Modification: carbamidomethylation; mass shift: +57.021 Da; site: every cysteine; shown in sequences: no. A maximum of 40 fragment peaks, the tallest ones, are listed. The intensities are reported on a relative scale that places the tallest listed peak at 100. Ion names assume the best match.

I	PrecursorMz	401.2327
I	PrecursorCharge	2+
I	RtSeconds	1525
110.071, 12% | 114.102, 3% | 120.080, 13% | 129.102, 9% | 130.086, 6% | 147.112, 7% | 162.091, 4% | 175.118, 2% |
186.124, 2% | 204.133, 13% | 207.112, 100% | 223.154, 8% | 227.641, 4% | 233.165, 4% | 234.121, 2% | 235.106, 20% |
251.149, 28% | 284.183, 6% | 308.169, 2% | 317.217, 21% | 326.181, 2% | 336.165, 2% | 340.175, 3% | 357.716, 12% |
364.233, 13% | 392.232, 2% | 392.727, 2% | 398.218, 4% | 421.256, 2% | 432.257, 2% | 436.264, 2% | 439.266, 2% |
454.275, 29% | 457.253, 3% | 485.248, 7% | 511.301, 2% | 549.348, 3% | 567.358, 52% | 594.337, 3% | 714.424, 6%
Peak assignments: 147.112 is y1 | 204.133 is y2 | 317.217 is y3 | 454.275 is y4 | 227.641 is y4++ | 567.358 is y5 | 284.183 is y5++ | 714.424 is y6 | 357.716 is y6++ | 235.106 is b2 | 485.248 is b4 | 129.102 is y1-H2O | 130.086 is y1-NH3 | 186.124 is y2-H2O | 436.264 is y4-H2O | 234.121 is b4-H2O++ | 207.112 is a2 | 457.253 is a4 | 392.232 is precursor-H2O++ | 223.154 is int. LH-CO | 251.149 is int. LH | 308.169 is int. HIG | 364.233 is int. LHI | 398.218 is int. FLH | 421.256 is int. LHIG | 511.301 is int. FLHI | 110.071 is imm. H | 120.080 is imm. F
Putative peptide: SFLHIGK
Probability: 99%
Calculated monoisotopic mass: 800.4545 Da | Precursor mass error: -4.5 ppm | Matched intensity: 93% | Protein match: GDP-mannose 4,6 dehydratase (GMDS, O60547) | Location: 288-294 | Species: Homo sapiens

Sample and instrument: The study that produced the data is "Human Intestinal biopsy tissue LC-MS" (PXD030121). Sample from Homo sapiens. Digestion of the proteins employed trypsin. Instrument and fragmentation method: Orbitrap Exploris 480, HCD.